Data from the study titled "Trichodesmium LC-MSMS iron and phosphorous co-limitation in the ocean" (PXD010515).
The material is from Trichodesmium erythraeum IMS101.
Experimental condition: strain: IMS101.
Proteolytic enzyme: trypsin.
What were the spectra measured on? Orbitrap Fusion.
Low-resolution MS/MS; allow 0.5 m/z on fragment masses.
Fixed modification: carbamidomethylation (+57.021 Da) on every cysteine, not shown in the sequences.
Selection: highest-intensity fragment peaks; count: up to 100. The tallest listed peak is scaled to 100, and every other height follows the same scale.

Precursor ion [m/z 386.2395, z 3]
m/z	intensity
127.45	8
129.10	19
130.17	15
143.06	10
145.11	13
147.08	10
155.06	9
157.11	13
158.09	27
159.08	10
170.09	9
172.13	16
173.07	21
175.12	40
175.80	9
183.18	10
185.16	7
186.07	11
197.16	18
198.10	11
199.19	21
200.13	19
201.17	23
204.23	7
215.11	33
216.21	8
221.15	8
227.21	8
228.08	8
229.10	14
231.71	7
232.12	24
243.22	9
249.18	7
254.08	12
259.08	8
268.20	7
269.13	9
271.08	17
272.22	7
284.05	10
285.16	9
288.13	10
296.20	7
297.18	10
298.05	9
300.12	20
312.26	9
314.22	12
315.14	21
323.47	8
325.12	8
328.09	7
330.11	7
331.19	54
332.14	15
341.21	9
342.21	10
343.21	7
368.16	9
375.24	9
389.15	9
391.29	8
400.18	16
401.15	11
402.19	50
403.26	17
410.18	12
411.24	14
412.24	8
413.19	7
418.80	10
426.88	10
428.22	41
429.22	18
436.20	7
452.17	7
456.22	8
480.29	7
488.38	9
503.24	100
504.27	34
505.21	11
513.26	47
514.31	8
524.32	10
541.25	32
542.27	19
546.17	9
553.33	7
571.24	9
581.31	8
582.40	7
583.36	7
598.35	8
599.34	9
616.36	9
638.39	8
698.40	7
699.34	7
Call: KADILITAVGR
How sure: 0.99
Chemical formula: C51H93N15O15; Precursor mass error: -0.8 ppm; Intensity explained: 38%; Cleavages seen: 8 of 10; Protein match: Bifunctional protein FolD (folD, Q10X46); Protein positions: 201-211; Taxon: Trichodesmium erythraeum; Order taken from the database: K1-D3
Annotation:
157.11,y1-H2O
158.09,y1-NH3 or b3²⁺
172.13,a2
175.12,y1
215.11,b4²⁺ or y2-NH3
232.12,y2
315.14,b3
331.19,y3
402.19,y4
403.26,y4 iso1
410.18,b4-H2O
411.24,b4-NH3
428.22,b4
503.24,y5
504.27,y5 iso1
541.25,b5
616.36,y6